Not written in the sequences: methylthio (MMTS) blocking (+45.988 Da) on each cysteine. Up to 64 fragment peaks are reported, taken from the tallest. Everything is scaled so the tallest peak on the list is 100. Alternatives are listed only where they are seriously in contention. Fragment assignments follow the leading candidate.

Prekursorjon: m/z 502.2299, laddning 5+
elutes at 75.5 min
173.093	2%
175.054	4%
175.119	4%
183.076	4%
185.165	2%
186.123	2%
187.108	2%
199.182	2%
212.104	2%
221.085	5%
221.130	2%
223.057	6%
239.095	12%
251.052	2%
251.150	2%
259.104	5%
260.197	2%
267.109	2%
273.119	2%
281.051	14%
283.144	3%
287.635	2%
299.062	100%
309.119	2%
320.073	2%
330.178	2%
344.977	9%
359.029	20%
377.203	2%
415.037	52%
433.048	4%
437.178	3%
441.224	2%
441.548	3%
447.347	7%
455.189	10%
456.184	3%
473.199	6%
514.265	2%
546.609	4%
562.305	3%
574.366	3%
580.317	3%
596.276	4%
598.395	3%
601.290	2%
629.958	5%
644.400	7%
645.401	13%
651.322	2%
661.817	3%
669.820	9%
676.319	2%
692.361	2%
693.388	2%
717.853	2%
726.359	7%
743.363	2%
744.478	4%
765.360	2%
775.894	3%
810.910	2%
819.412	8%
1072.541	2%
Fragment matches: y3 +TEK at 377.20, y4 +H at 514.27, y5 +H at 651.32, y6 +N at 765.36, y10(2+) at 601.29, y11(2+) +H at 669.82, y12(2+) +L at 726.36, y13(2+) +V at 775.89, y14(2+) +S at 819.41, y14(3+) at 546.61, y15(3+) +C at 596.28, y16(3+) +T at 629.96, b5 at 473.20, y12-NH3(2+) at 717.85, b2-H2O at 183.08, b5-H2O at 455.19, a2 at 173.09
Leading candidate: EAGNTFTCSVLHEGLHNHHTEK
Reliability: 0.99
Alternative assignments: none in contention
Calculated mass: 2506.1118 Da
Error: +0.5 ppm
Matched intensity: 18%
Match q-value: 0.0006
Measured neutral mass: 2506.113 Da
Residues the ladder does not order: E1-T5, E13-H16, T20-K22

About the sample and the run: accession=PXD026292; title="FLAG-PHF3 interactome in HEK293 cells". Organism of origin: Homo sapiens. Sample details: strain: HEK293T; material: cells (anti-FLAG immunoprecipitate); treatment: empty vector control; time: 48 h after transfection; extract: glycine eluate, trypsin digest. Digestion enzyme: trypsin. Tandem mass spectra were obtained on Q Exactive by means of HCD fragmentation.